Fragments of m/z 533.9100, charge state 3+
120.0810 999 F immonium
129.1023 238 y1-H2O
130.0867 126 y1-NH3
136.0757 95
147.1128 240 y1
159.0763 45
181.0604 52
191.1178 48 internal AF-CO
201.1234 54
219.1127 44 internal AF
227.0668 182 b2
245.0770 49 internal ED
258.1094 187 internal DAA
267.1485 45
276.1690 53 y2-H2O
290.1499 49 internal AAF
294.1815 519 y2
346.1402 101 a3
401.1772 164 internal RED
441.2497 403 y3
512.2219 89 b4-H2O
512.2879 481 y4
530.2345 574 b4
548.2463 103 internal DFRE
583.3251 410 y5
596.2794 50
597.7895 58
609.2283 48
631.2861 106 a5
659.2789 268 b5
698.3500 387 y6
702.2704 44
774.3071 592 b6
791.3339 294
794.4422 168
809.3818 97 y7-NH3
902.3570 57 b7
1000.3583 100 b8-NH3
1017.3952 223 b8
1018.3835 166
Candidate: (pyro)-QDFREDQDAAFFK 99%
Modifications: cyclisation to pyroglutamate on the N-terminus; Calculated mass: 1598.7001 Da; Precursor mass error: +5.0 ppm; Explained intensity: 86%; Protein: Interferon regulatory factor 9 (IRF9, Q00978); Position in protein: 48-60; Organism: Homo sapiens; Measured neutral mass: 1598.708 Da

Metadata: Derived from Homo sapiens. Enzyme: trypsin. Fragment ions were generated by HCD.